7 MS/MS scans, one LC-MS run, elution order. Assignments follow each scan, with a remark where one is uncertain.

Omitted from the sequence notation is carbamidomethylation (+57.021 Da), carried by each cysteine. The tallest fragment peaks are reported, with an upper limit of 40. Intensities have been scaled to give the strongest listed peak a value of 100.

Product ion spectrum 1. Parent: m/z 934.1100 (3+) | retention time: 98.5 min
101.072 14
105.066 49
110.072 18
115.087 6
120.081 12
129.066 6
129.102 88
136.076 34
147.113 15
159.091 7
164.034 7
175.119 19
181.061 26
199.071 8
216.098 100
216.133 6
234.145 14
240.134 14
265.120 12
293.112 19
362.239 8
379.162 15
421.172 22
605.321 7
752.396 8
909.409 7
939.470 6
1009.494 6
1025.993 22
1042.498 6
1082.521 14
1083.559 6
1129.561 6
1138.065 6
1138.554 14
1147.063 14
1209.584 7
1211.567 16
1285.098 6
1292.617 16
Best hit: SQYEQ(+0.98)LAEQNRKDAEAWFNEKSK (prob. 85%); alternatively SQYEQLAEQN(+0.98)RKDAEAWFNEKSK (prob. 5%)
Too few site-determining ions to place the modification firmly.
PTMs: deamidation on Q5
Intensity explained: 71%
Source protein: Keratin, type I cytoskeletal 10 (KRT10, P13645)
Residues whose order the peaks leave open: S1-Q2, A7-D13, A16-W17, N19-E20
Interpreted peaks (first sequence): 216.098 [b2], 129.102 [y1-H2O], 136.076 [immonium Y], 1025.993 [y17^2], 421.172 [int QYE], 293.112 [int YE], 1211.567 [y20^2], 147.113 [y1], 379.162 [b3], 101.072 [immonium Q], 1138.554 [y9], 1147.063 [y19^2], 1082.521 [y18^2], 234.145 [y2], 120.081 [immonium F], 265.120 [int YE-CO], 752.396 [y6], 199.071 [b2-NH3], 362.239 [y3], 605.321 [y5], 1209.584 [y10], 159.091 [immonium W], 216.133 [y2-H2O], 1138.065 [y19-H2O^2], 1009.494 [y8]

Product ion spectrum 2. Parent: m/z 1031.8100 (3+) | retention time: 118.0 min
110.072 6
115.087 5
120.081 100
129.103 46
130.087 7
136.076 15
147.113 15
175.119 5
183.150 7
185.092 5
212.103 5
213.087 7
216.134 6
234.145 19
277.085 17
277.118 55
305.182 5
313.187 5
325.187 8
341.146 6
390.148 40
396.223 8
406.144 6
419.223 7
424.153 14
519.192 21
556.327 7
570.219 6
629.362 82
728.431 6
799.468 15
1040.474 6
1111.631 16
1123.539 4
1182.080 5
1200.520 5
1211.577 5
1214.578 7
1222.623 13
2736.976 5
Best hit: CVFEM(+15.99)PNENDKLNDMEPSKAVPLNASK (prob. 55%); alternatively CVFEMPNENDKLNDM(+15.99)EPSKAVPLNASK (prob. 35%)
Too few site-determining ions to place the modification firmly.
Source protein: Vesicle-associated membrane protein-associated protein A (VAPA, Q9P0L0)
Interpreted peaks (first sequence): 120.081 [immonium F], 629.362 [y6], 277.118 [int FE], 129.103 [y1-H2O], 234.145 [y2], 277.085 [int EM(+15.99)], 147.113 [y1], 799.468 [y8], 424.153 [int FEM(+15.99)], 325.187 [int PLN], 396.223 [int PLNA], 556.327 [y11^2], 419.223 [y4], 130.087 [y1-NH3], 406.144 [int FEM(+15.99)-H2O], 570.219 [int PNEND], 216.134 [y2-H2O], 728.431 [y7], 341.146 [int PNE], 185.092 [int PS], 305.182 [y3], 212.103 [int PN], 313.187 [int PSK]

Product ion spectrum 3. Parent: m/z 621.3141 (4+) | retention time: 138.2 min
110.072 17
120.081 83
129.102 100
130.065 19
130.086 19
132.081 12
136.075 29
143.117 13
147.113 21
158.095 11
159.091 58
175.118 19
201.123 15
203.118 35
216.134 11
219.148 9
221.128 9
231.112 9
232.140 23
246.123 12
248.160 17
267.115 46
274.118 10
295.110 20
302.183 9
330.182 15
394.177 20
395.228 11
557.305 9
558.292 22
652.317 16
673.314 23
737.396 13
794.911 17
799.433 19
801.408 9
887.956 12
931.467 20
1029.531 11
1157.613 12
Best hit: M(+15.99)FVGGLSWDTSKKDLKDYFTK (prob. 99%)
PTMs: oxidation on M1
Intensity explained: 75%
Source protein: Heterogeneous nuclear ribonucleoprotein A/B (HNRNPAB, Q99729)
Residues whose order the peaks leave open: M1-F2, G4-L6, T10-K12, D14-L15
Interpreted peaks: 129.102 [y1-H2O], 120.081 [immonium F], 159.091 [immonium W], 267.115 [a2], 136.075 [immonium Y], 673.314 [y5], 558.292 [y4], 147.113 [y1], 931.467 [y15^2], 394.177 [b3], 295.110 [b2], 130.086 [y1-NH3], 248.160 [y2], 794.911 [y13^2], 330.182 [b3-CH4SO], 201.123 [int LS], 737.396 [y12^2], 887.956 [y14^2], 1157.613 [y9], 246.123 [int SW-CO], 1029.531 [y8], 216.134 [int SK], 395.228 [y3], 274.118 [int SW], 231.112 [b2-CH4SO], 801.408 [y6], 557.305 [b6-CH4SO]

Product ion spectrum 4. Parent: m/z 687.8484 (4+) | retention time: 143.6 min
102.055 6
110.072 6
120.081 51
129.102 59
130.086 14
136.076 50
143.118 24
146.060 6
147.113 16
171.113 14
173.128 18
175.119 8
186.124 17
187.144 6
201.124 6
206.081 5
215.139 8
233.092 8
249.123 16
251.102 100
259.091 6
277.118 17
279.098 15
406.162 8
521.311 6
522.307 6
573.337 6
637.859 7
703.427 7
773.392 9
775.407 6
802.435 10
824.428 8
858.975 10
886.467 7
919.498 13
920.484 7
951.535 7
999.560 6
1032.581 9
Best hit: DYFEEYGKIDTIEIITDRQSGKK (prob. 90%)
PTMs: none
Intensity explained: 76%
Source protein: Heterogeneous nuclear ribonucleoproteins A2/B1 (HNRNPA2B1, P22626)
Residues whose order the peaks leave open: D1-Y2, F3-Y6, G7-K8, D10-I12, T16-D17, R18-K22
Interpreted peaks: 251.102 [a2], 129.102 [y1-H2O], 120.081 [immonium F], 136.076 [immonium Y], 186.124 [int GK], 277.118 [int FE], 249.123 [int FE-CO], 147.113 [y1], 279.098 [b2], 130.086 [y1-NH3], 919.498 [y8], 802.435 [y14^2], 858.975 [y15^2], 1032.581 [y9], 406.162 [int FEE], 215.139 [int TI], 703.427 [y6], 951.535 [y17^2], 637.859 [y11^2], 259.091 [int EE], 102.055 [immonium E], 187.144 [int TI-CO], 573.337 [y10^2]

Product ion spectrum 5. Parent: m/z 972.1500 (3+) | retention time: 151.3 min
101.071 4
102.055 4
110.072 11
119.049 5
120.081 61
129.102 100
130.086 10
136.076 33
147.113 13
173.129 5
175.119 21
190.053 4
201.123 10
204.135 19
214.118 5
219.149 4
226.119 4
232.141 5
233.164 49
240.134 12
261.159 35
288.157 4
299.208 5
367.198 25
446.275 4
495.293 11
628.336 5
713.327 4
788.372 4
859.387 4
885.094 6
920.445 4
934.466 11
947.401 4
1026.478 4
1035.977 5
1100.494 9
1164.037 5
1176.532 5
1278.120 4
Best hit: IFVGGIKEDTEEYNLRDYFEKYGK as its M+1 isotope (prob. 75%); alternatively IFVGGIKEDTEEYN(+0.98)LRDYFEKYGK (prob. 15%)
The extra dalton could be deamidation or an isotope peak.
Source protein: Heterogeneous nuclear ribonucleoprotein A3 (HNRNPA3, P51991)
Interpreted peaks (first sequence): 129.102 [y1-H2O], 120.081 [immonium F], 233.164 [a2], 261.159 [b2], 136.076 [immonium Y], 367.198 [y3], 204.135 [y2], 147.113 [y1], 934.466 [y7], 495.293 [y4], 130.086 [y1-NH3], 885.094 [y22^3], 299.208 [int GIK], 1164.037 [y18^2], 214.118 [int VGG], 102.055 [immonium E], 1026.478 [y16-H2O^2]

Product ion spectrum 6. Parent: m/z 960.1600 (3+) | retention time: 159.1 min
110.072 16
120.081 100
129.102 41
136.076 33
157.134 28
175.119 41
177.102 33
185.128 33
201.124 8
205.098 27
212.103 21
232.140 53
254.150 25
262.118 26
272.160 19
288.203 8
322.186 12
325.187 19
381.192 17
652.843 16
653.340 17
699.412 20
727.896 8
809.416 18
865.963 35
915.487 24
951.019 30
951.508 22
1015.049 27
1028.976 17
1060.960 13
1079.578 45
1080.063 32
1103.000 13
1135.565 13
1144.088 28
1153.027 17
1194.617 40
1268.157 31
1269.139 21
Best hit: LASAFTEEQAVLYNQRVEEISPNIR as its M+1 isotope (prob. 90%)
PTMs: none
Intensity explained: 62%
Source protein: Signal recognition particle subunit SRP68 (SRP68, Q9UHB9)
Residues whose order the peaks leave open: L1-A2, N14-E19, I20-N23
Interpreted peaks: 120.081 [immonium F], 1079.578 [y18^2], 175.119 [y1], 1194.617 [y20^2], 865.963 [y14^2], 185.128 [b2], 136.076 [immonium Y], 1268.157 [y21^2], 951.019 [y16^2], 1144.088 [y19^2], 157.134 [a2], 1015.049 [y17^2], 254.150 [b3-H2O], 915.487 [y15^2], 212.103 [int PN], 699.412 [y6], 325.187 [b4-H2O], 272.160 [b3], 809.416 [y13^2], 1135.565 [y19-NH3^2], 201.124 [int IS], 727.896 [y12^2], 288.203 [y2]

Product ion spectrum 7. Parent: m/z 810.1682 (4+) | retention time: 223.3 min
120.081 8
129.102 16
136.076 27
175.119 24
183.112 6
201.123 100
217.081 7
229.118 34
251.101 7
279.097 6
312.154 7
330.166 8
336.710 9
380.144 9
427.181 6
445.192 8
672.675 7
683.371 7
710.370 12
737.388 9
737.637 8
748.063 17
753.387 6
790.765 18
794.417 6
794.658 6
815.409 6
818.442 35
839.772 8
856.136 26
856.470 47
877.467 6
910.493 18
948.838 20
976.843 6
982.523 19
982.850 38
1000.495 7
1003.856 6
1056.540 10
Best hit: DLTDYLM(+15.99)KILTERGYSFTTTAEREIVR (prob. 90%)
PTMs: oxidation on M7
Intensity explained: 56%
Residues whose order the peaks leave open: D1-L2, T11-R13, G14-E22, R23-V26
Interpreted peaks: 201.123 [a2], 229.118 [b2], 136.076 [immonium Y], 175.119 [y1], 790.765 [y20^3], 748.063 [y19^3], 710.370 [y18^3], 1056.540 [y18-NH3^2], 336.710 [y5^2], 380.144 [int TDY], 839.772 [y21^3], 445.192 [b4], 120.081 [immonium F], 330.166 [b3], 217.081 [int TD], 251.101 [int YS], 312.154 [b3-H2O], 672.675 [y17^3], 1003.856 [y25^3], 877.467 [y22^3], 279.097 [int DY], 815.409 [y14^2], 427.181 [b4-H2O]

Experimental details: Source organism: Homo sapiens. Sample conditions: material: primary fibroblasts; treatment: untreated control; extract: nuclear protein fraction; method: LC-MS/MS Q Exactive, data-dependent, label-free. Digest: trypsin. These are HCD spectra.